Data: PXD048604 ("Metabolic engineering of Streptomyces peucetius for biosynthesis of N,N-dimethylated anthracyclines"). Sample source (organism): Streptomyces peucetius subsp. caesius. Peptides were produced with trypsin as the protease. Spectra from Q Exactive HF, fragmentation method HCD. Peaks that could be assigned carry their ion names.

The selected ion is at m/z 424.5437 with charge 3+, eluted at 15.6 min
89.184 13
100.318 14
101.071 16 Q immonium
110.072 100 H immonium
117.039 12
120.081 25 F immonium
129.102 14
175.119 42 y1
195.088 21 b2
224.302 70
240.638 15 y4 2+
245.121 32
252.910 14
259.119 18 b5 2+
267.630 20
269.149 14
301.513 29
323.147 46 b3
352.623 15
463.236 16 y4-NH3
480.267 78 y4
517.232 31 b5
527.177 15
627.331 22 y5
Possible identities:
  HGQGHQFPAHR (99%)
Modifications: none; Elemental formula: C55H78N22O14; Theoretical neutral mass: 1270.6068 Da; Precursor mass error: +2.0 ppm; Explained intensity: 62%; Cleavages seen: 6 of 10; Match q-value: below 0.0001; Observed mass: 1270.609 Da; Stretches of unproven order: H1-G2, G4-H5, P8-H10